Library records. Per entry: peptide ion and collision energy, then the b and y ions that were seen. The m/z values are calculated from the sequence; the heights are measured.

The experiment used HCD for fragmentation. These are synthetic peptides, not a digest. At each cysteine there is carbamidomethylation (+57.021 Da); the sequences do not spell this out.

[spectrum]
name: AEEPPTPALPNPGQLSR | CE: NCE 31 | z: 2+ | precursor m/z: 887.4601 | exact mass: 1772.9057
mz, rel_int, Ion
175.1190, 7.4, y1
201.0870, 12.6, b2
262.1510, 2.7, y2
375.2350, 2.4, y3
427.1823, 2.2, b4
434.7354, 0.5, y8²⁺
491.2774, 1.9, y9²⁺
503.2936, 2.1, y4
524.2351, 1.3, b5
560.3151, 0.9, y5
575.3224, 8.4, y11²⁺
625.2828, 5.6, b6
625.8462, 1.0, y12²⁺
657.3679, 10.1, y6
674.3726, 1.6, y13²⁺
722.3356, 0.7, b7
722.8990, 100.0, y14²⁺
771.4108, 0.8, y7
787.4203, 0.3, y15²⁺
793.3727, 2.4, b8
868.4636, 37.6, y8
906.4567, 2.7, b9
981.5476, 8.4, y9
1052.5847, 1.8, y10
1117.5524, 0.9, b11
1149.6375, 41.4, y11
1250.6852, 6.2, y12
1271.6266, 0.7, b13
1347.7379, 13.7, y13
1399.6852, 0.1, b14
1444.7906, 4.0, y14
1573.8333, 0.1, y15

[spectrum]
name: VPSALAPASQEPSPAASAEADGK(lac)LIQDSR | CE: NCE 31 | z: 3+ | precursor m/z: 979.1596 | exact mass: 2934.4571
mz, rel_int, Ion
175.1190, 99.8, y1
197.1284, 14.1, b2
262.1510, 98.0, y2
284.1605, 31.7, b3
377.1779, 43.2, y3
466.2640, 1.0, y7²⁺
468.2816, 32.6, b5
505.2365, 100.0, y4
539.3188, 99.1, b6
618.3206, 77.9, y5
707.4086, 4.5, b8
731.4046, 46.7, y6
794.4407, 11.7, b9
802.3997, 3.1, y15²⁺
922.4993, 5.2, b10
931.5207, 15.9, y7
942.9685, 6.4, y18²⁺
988.5422, 29.0, y8
1051.5419, 55.9, b11
1103.5691, 51.5, y9
1174.6062, 37.6, y10
1199.0801, 10.1, y23²⁺
1235.6266, 24.4, b13
1303.6488, 32.7, y11
1374.6859, 37.5, y12
1461.7180, 13.5, y13
1532.7551, 6.8, y14
1700.8450, 2.6, y16

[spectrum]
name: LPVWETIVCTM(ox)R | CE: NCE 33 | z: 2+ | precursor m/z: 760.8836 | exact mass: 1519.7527
mz, rel_int, Ion
175.1190, 47.5, y1
211.1441, 100.0, b2
310.2125, 33.2, b3
322.1544, 7.3, y2
423.2020, 7.3, y3
496.2918, 9.5, b4
625.3344, 11.5, b5

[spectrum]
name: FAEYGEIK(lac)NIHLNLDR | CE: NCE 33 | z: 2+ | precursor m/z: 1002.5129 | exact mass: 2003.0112
mz, rel_int, Ion
175.1190, 94.3, y1
219.1128, 64.8, b2
348.1554, 60.1, b3
511.2187, 9.8, b4
517.2729, 44.2, y4
630.3569, 44.8, y5
654.3751, 19.5, y10²⁺
697.2828, 15.1, b6
747.4072, 13.9, y12²⁺
767.4158, 100.0, y6
828.9388, 14.6, y13²⁺
880.4999, 32.3, y7
994.5428, 76.3, y8
1194.6589, 96.7, y9
1307.7430, 49.7, y10
1436.7856, 21.9, y11
1493.8070, 68.7, y12
1656.8704, 14.7, y13

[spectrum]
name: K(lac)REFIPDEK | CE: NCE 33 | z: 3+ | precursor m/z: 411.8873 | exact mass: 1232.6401
mz, rel_int, Ion
147.1128, 64.7, y1
244.6212, 17.4, y4²⁺
276.1554, 42.1, y2
357.2245, 14.4, b2
391.1823, 24.4, y3
486.2671, 70.6, b3
488.2351, 64.0, y4
633.3355, 100.0, b4

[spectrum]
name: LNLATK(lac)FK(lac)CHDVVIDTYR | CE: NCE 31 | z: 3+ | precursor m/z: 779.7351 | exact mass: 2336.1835
mz, rel_int, Ion
175.1190, 32.4, y1
220.1186, 0.8, y3²⁺
228.1343, 100.0, b2
338.1823, 12.6, y2
341.2183, 23.1, b3
412.2554, 29.6, b4
439.2299, 31.3, y3
513.3031, 1.0, b5
554.2569, 10.8, y4
559.2855, 16.3, y9²⁺
610.8208, 4.8, b9²⁺
667.3409, 16.7, y5
713.4192, 2.0, b6
736.8638, 0.4, b11²⁺
766.4094, 14.5, y6
786.3979, 3.5, b12²⁺
812.8931, 3.4, y12²⁺
835.9322, 12.4, b13²⁺
865.4778, 13.2, y7
912.9511, 0.4, y13²⁺
963.4749, 1.9, y14²⁺
980.5048, 9.9, y8
1060.6038, 0.5, b8
1082.0432, 2.4, b17²⁺
1112.5570, 0.9, y17²⁺
1117.5636, 11.6, y9
1277.5942, 0.8, y10
1357.6932, 0.9, b10

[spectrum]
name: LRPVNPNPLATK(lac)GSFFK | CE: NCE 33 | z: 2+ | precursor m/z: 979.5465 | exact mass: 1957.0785
mz, rel_int, Ion
147.1128, 61.1, y1
270.1924, 35.1, b2
294.1812, 100.0, y2
441.2496, 40.9, y3
580.3566, 61.1, b5
585.3031, 48.1, y5
785.4192, 33.7, y6
791.4523, 81.1, b7
886.4669, 38.5, y7
957.5040, 46.7, y8
1001.5891, 53.8, b9
1072.6262, 81.7, b10
1167.6409, 42.2, y10
1173.6738, 63.8, b11
1373.7899, 41.9, b12
1378.7366, 29.7, y12
1517.8435, 35.6, b14
1664.9119, 27.7, b15
1688.9006, 47.2, y15

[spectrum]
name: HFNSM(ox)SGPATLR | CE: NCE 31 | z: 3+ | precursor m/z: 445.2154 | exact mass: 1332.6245
mz, rel_int, Ion
175.1190, 33.1, y1
243.6084, 0.5, b4²⁺
279.1739, 42.3, y5²⁺
285.1346, 14.0, b2
288.2030, 2.2, y2
307.6847, 0.8, y6²⁺
317.1261, 1.4, b5²⁺
360.6421, 4.9, b6²⁺
389.2507, 19.3, y3
399.1775, 12.4, b3
424.7184, 0.7, y8²⁺
460.2878, 29.2, y4
486.2096, 29.7, b4
557.3406, 100.0, y5
614.3621, 17.3, y6
633.2449, 9.9, b5
701.3940, 31.5, y7
720.2770, 1.2, b6
777.2985, 3.3, b7
935.4615, 0.3, y9

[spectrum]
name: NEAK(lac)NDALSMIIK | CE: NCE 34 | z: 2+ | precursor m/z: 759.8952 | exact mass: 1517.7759
mz, rel_int, Ion
147.1128, 100.0, y1
244.0928, 44.7, b2
260.1969, 17.7, y2
315.1299, 15.4, b3
373.2809, 6.5, y3
504.3214, 7.2, y4
704.4375, 7.8, y6
775.4746, 6.4, y7
890.5016, 8.8, y8
1004.5445, 30.9, y9
1015.4691, 6.0, b9
1204.6606, 11.9, y10
1275.6978, 14.8, y11

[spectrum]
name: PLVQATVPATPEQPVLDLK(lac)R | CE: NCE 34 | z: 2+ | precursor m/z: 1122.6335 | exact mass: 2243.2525
mz, rel_int, Ion
175.1190, 27.2, y1
211.1441, 43.2, b2
310.2125, 26.0, b3
375.2350, 4.5, y2
438.2711, 25.9, b4
488.3191, 46.7, y3
509.3082, 12.1, b5
603.3461, 4.8, y4
610.3559, 3.4, b6
815.4985, 3.4, y6
912.5513, 12.7, y7
1040.6099, 9.0, y8
1266.7052, 26.1, y10
1367.7529, 4.8, y11
1535.8428, 100.0, y13
1634.9113, 11.0, y14
1735.9589, 8.5, y15
1806.9960, 4.3, y16

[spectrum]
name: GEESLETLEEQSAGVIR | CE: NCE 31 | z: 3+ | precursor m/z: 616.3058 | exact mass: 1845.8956
mz, rel_int, Ion
175.1190, 33.1, y1
187.0713, 64.6, b2
288.2030, 38.6, y2
316.1139, 10.8, b3
387.2714, 3.2, y3
403.1460, 3.8, b4
444.2929, 100.0, y4
494.7565, 4.8, y9²⁺
515.3300, 84.8, y5
516.2300, 7.2, b5
602.3621, 71.9, y6
730.4206, 24.5, y7
746.3203, 21.5, b7
859.4632, 20.0, y8
988.4470, 3.7, b9
988.5058, 35.8, y9
1202.6376, 17.3, y11

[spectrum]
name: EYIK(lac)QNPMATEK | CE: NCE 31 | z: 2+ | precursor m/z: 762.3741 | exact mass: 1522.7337
mz, rel_int, Ion
147.1128, 37.9, y1
276.1554, 25.7, y2
293.1132, 90.8, b2
377.2031, 26.3, y3
406.1973, 12.3, b3
448.2402, 29.0, y4
559.7792, 19.3, y9²⁺
579.2807, 12.4, y5
606.3134, 5.0, b4
676.3334, 100.0, y6
734.3719, 2.8, b5
790.3763, 51.9, y7
848.4149, 2.5, b6
918.4349, 78.2, y8
1076.5081, 1.8, b8
1118.5510, 57.0, y9
1147.5452, 0.6, b9
1231.6351, 24.0, y10
1248.5929, 1.1, b10

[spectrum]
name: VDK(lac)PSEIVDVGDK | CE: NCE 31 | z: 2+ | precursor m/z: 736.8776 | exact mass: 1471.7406
mz, rel_int, Ion
147.1128, 52.6, y1
215.1026, 20.9, b2
319.1612, 39.0, y3
415.2187, 69.4, b3
418.2296, 16.4, y4
421.2187, 3.9, b7²⁺
470.7529, 5.3, b8²⁺
529.7719, 53.5, y10²⁺
533.2566, 31.3, y5
629.8299, 21.0, y11²⁺
632.3250, 18.3, y6
663.8248, 6.7, b12²⁺
745.4091, 12.4, y7
841.4302, 9.6, b7
874.4517, 1.5, y8
961.4836, 22.0, y9
1058.5364, 100.0, y10
1326.6423, 6.5, b12

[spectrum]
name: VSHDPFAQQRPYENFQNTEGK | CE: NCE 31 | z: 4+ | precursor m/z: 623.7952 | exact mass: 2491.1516
mz, rel_int, Ion
147.1128, 50.1, y1
187.1077, 10.9, b2
204.1343, 55.6, y2
220.1004, 2.5, b4²⁺
268.6268, 5.2, b5²⁺
274.6374, 3.3, y5²⁺
324.1666, 29.1, b3
333.1768, 26.9, y3
338.6667, 14.0, y6²⁺
342.1610, 14.0, b6²⁺
377.6796, 3.6, b7²⁺
389.5282, 3.1, b10³⁺
412.2009, 28.8, y7²⁺
434.2245, 41.7, y4
439.1936, 98.6, b4
441.7089, 4.9, b8²⁺
476.2336, 3.1, b12³⁺
505.7382, 3.9, b9²⁺
519.2478, 0.6, b13³⁺
536.2463, 15.2, b5
548.2675, 100.0, y5
583.7887, 38.4, b10²⁺
632.3151, 4.2, b11²⁺
676.3260, 68.2, y6
683.3148, 21.0, b6
713.8467, 18.5, b12²⁺
741.8522, 4.1, y12²⁺
754.3519, 25.2, b7
769.3577, 6.0, y19³⁺
778.3680, 52.9, b13²⁺
798.3683, 16.6, y20³⁺
805.8815, 16.0, y13²⁺
823.3945, 12.7, y7
835.3895, 95.5, b14²⁺
869.9108, 10.3, y14²⁺
882.4105, 8.4, b8
905.4294, 2.0, y15²⁺
908.9237, 6.4, b15²⁺
937.4374, 7.5, y8
972.9530, 3.6, b16²⁺
1010.4690, 3.3, b9
1027.4900, 0.6, y17²⁺
1066.4800, 0.6, y9
1166.5702, 2.3, b10